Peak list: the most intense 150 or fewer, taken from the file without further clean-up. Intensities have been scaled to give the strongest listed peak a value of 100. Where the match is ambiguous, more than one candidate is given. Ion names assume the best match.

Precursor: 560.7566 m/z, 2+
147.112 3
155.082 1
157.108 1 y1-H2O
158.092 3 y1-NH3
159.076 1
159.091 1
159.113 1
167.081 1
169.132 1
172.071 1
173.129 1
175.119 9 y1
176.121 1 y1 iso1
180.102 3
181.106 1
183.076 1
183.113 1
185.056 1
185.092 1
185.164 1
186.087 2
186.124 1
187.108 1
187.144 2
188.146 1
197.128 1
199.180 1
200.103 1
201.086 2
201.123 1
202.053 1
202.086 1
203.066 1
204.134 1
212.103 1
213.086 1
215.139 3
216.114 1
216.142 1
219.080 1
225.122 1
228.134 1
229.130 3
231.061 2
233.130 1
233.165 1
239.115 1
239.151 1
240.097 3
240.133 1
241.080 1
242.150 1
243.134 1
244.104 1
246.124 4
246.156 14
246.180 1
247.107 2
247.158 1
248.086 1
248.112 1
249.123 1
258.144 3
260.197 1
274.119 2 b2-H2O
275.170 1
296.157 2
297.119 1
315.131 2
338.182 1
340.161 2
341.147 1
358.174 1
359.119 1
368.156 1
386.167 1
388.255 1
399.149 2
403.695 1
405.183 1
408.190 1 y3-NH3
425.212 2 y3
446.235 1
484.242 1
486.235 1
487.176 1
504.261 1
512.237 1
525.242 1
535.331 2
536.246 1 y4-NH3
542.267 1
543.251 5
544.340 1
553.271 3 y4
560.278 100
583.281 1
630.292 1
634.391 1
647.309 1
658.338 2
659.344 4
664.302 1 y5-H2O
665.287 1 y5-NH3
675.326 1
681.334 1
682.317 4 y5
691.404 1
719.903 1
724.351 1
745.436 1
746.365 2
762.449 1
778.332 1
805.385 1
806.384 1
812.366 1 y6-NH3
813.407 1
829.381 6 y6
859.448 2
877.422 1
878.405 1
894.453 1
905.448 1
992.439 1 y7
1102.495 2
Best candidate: QYFEQYSR
P(correct): 0.99
Molecular formula: C51H69N13O16
Intensity explained: 13%
Cleavages seen: 6 of 7
Protein match: Tight junction protein 1 (TJP1, Q07157)
Protein's organism: Homo sapiens
Measured neutral mass: 1119.499 Da

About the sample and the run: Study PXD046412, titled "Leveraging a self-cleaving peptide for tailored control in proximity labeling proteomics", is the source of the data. The sample was taken from Homo sapiens. Conditions of this sample: material: cells; extract: streptavidin pull-down of biotinylated proteins. The sample was digested using trypsin. The mass spectrometer used for acquisition was Q Exactive HF. The peak lists were processed by MaxQuant, which moves fragments of known charge to their 1+ m/z.